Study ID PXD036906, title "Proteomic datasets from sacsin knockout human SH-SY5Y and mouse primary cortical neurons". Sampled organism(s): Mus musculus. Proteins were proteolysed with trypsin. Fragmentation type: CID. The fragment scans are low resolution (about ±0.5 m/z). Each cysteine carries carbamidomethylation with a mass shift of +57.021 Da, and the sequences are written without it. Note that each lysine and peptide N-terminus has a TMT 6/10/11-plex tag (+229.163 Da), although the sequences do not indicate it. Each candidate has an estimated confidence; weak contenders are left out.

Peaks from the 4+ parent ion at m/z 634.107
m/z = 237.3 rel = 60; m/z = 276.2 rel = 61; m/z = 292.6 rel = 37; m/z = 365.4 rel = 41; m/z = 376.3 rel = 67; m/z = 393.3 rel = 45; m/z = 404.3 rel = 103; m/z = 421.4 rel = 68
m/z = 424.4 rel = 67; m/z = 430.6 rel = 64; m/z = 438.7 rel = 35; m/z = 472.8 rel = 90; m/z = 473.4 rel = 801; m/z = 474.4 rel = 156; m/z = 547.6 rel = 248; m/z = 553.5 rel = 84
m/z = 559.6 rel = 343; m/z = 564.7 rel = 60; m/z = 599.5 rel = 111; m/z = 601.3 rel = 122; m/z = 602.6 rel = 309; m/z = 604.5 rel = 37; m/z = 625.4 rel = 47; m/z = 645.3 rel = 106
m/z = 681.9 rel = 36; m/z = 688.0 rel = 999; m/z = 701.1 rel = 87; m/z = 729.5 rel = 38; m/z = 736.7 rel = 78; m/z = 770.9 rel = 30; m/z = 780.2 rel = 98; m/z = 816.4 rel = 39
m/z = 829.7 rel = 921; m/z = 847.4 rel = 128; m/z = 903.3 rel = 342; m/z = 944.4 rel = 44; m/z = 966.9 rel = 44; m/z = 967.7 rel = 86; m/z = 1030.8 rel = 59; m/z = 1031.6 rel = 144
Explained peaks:
y1: 376.3
y2: 473.4
y2^2: 237.3
y3: 601.3
y4: 729.5
y4^2: 365.4
y5^2: 438.7
y13^2: 967.7
b6^2: 559.6
b9^2: 701.1
b10^2: 736.7
b11^2: 780.2
b12^2: 829.7
b13^2: 903.3
y2+i: 474.4
Sequence: GVVDCKPGEASVFQQPK
Posterior probability: 0.99
Next best: none in contention
Modified residues: only the fixed ones
Elemental formula: C104[13C]12H188N25[15N]3O32S
Theoretical neutral mass: 2532.3979 Da
Intensity explained: 52%
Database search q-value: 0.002
From protein: Exocyst complex component 2 (Exoc2, Q9D4H1)
Neutral mass: 2532.399 Da